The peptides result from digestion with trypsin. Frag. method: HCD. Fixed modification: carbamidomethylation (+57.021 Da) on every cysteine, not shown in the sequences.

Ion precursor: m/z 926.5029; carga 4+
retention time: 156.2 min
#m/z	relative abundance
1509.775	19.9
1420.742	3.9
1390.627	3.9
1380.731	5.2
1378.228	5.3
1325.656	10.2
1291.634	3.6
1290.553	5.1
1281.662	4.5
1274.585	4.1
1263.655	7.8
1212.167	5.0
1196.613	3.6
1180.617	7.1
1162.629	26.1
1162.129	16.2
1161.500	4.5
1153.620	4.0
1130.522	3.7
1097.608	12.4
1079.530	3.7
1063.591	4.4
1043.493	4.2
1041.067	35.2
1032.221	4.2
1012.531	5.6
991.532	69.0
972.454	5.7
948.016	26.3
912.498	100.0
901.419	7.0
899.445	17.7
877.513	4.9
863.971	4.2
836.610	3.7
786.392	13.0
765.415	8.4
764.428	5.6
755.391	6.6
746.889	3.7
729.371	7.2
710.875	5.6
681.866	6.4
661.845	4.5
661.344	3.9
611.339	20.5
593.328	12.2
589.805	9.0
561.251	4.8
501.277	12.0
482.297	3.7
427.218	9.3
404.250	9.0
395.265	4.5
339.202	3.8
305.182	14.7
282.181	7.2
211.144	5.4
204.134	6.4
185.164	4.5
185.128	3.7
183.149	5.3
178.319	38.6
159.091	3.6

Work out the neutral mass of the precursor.
The expression (m/z − 1.00728) × 4 evaluates to 3701.982 Da.

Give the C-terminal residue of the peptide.
That is lysine (K).

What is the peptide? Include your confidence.
LAPLSEPLQSGSTVEIVSAPGARPNPAWLNFVVTGK [confident, 99%]

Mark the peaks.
[(204.134, "y2+"), (305.182, "y3+"), (404.250, "y4+"), (764.428, "y7+"), (877.513, "y8+"), (1063.591, "y9+"), (863.971, "y16++"), (912.498, "y17++"), (948.016, "y18++"), (991.532, "y19++"), (1041.067, "y20++"), (1097.608, "y21++"), (1162.129, "y22++"), (185.128, "b2+"), (282.181, "b3+"), (395.265, "b4+"), (482.297, "b5+"), (611.339, "b6+"), (1180.617, "b12+"), (1281.662, "b13+"), (1380.731, "b14+"), (1509.775, "b15+"), (1153.620, "y22-NH3++"), (593.328, "b6-H2O+"), (1263.655, "b13-H2O+"), (183.149, "internal-PL-CO"), (211.144, "internal-PL"), (339.202, "internal-PLQ"), (427.218, "internal-PLSE"), (729.371, "internal-PAWLNF"), (159.091, "W immonium"), (1162.629, "y22++ M+1")]